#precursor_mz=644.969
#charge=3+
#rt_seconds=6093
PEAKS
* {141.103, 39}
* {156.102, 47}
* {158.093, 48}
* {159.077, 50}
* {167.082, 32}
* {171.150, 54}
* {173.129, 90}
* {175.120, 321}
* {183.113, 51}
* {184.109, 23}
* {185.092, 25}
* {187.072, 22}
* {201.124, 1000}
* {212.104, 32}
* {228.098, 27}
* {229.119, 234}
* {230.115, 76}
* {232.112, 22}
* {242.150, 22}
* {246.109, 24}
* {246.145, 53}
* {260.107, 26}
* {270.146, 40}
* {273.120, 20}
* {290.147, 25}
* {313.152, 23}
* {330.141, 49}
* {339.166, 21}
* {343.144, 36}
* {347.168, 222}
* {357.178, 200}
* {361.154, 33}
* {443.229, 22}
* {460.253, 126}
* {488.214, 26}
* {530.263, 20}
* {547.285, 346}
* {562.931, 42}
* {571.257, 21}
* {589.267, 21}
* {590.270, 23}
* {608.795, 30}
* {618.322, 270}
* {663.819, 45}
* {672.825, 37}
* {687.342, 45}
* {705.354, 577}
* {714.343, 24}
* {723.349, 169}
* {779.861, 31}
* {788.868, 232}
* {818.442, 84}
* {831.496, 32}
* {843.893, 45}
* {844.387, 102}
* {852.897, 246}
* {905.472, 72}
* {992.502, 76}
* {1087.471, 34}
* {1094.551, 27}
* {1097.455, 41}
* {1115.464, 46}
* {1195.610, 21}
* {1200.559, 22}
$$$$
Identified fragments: none
Hits: none found
Measured neutral mass: 1931.885 Da

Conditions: Proteins were digested with trypsin. Spectra were acquired by HCD fragmentation; the instrument was Q Exactive HF.